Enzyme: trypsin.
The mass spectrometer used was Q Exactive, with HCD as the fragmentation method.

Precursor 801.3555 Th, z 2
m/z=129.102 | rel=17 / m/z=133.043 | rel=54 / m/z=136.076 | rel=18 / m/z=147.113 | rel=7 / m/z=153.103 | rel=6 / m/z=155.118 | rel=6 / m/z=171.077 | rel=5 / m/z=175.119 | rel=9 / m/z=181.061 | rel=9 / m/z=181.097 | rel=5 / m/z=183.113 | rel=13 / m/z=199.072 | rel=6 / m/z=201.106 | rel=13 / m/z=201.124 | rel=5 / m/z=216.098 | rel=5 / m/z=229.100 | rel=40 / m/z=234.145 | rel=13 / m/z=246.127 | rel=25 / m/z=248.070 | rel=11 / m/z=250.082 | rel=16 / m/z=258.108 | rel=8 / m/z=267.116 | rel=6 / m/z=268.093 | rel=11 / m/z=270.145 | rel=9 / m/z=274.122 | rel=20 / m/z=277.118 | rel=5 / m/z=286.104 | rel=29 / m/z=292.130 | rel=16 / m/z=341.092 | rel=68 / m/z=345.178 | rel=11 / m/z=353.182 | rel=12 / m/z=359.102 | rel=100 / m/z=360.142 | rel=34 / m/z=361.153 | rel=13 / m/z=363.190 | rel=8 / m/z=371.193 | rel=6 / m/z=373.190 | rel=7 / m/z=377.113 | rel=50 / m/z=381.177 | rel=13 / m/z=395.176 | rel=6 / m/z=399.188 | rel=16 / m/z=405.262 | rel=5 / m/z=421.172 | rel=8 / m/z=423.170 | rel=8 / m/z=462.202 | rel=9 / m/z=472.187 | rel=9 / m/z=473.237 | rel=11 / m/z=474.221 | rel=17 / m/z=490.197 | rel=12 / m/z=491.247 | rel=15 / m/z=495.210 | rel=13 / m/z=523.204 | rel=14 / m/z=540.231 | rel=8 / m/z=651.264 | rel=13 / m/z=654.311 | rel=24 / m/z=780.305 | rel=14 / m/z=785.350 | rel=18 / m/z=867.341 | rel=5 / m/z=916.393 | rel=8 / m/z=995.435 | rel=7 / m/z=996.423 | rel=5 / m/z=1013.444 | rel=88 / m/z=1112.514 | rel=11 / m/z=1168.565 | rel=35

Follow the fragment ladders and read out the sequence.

The precursor, m/z 801.3555 with charge state 2+, has neutral mass 1600.696 Da.

y series, read from the C-terminus, beginning at water plus a proton (19.018):
y1 147.113: +128.095 = K
y2 234.145: +87.032 = S
y3 363.190: +129.045 = E
y4 491.247: +128.057 = Q
y5 654.311: +163.064 = Y
y6 785.350: +131.039 = M
y7 916.393: +131.043 = M
y8 1013.444: +97.051 = P
y9 1112.514: +99.070 = V
Step from the last y ion to MH+: 489.19 = a gap (residues unknown)

b ions: N-terminus first, starting mass one proton (1.007):
b(n) 377.113: +376.106 = a gap (residues unknown)
b(n) 490.197: +113.084 = L/I

That gives [376.106 Da]LVPMMYQESK; these steps do not settle the rest. Mass does not tell L from I, so L stands for either.

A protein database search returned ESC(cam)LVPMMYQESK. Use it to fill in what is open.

The gap of 376.106 is ESC(cam), calculated 376.105.
Total: 1600.694 Da calculated, 1600.696 Da from the precursor.

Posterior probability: 99%
Ion assignments: y1-18 (129.102); immonium C(cam) (133.043); immonium Y (136.076); y1 (147.113); b2-18 (199.072); int(PM-28) (201.106); int(PM) (229.100); y2 (234.145); int(C(cam)L-28) (246.127); int(SC(cam)) (248.070); int(QE) (258.108); int(C(cam)L) (274.122); int(YQ) (292.130); y3-18 (345.178); b3-18 (359.102); int(PMM) (360.142); int(SC(cam)L) (361.153); y3 (363.190); int(C(cam)LV) (373.190); b3 (377.113); int(YQE) (421.172); int(MYQ) (423.170); a4 (462.202); b4-18 (472.187); y4-18 (473.237); y4-17 (474.221); b4 (490.197); y4 (491.247); int(PMMY) (523.204); int(PMMYQ) (651.264); y5 (654.311); int(PMMYQE) (780.305); y6 (785.350); y7 (916.393); y8-18 (995.435); y8-17 (996.423); y8 (1013.444); y9 (1112.514)